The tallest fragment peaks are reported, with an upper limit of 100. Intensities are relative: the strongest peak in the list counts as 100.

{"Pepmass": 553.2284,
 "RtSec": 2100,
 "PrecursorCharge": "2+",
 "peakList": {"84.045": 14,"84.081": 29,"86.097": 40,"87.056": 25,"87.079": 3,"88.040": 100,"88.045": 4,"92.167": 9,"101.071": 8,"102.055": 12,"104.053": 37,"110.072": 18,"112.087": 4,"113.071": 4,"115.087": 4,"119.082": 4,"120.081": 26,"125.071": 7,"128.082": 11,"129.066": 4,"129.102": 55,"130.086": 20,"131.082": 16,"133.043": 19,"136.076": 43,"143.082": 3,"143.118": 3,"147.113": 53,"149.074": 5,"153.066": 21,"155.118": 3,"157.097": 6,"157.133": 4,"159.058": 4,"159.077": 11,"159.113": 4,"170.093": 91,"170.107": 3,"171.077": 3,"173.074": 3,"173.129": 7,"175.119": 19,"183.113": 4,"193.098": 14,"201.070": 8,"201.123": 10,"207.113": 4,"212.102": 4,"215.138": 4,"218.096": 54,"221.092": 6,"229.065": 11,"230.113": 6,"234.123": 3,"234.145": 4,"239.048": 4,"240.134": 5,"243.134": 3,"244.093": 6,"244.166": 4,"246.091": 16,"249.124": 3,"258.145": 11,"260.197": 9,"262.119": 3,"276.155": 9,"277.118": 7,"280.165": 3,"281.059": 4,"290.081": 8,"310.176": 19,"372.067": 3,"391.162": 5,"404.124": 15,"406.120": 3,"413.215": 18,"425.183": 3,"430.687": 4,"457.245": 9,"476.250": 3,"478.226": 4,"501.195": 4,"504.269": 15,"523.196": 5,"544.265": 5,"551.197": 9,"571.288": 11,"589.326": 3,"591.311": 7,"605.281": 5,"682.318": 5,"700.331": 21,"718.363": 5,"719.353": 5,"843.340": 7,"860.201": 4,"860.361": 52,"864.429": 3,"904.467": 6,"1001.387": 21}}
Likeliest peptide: NMC[Carbamidomethyl]ENFYK, 99%
Modified residues: carbamidomethylation on C3; Monoisotopic mass: 1104.4369 Da; Backbone bonds with an ion: 6 of 7; Precursor neutral mass: 1104.442 Da
Explained peaks:
129.102: y1-H2O
218.096: a2
147.113: y1
860.361: y6
136.076: Y immonium
104.053: M immonium
84.081: K-NH3 immonium
120.081: F immonium
87.056: a1
700.331: y5
130.086: y1-NH3
310.176: y2
133.043: C(cam) immonium
246.091: b2
404.124: int C[Carbamidomethyl]EN
84.045: E-H2O immonium
102.055: E immonium
571.288: y4
229.065: b2-NH3
457.245: y3
843.340: y6-NH3
682.318: y5-H2O
391.162: int ENF
430.687: y6^2+
406.120: b3
425.183: int NFY

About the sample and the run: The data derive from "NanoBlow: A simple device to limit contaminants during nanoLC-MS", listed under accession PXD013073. The analysed material came from Mus musculus. Recorded for this sample: material: brain tryptic digest; dose: 100 ng peptide injected. Digestion: trypsin. Instrument and fragmentation method: Q Exactive, HCD.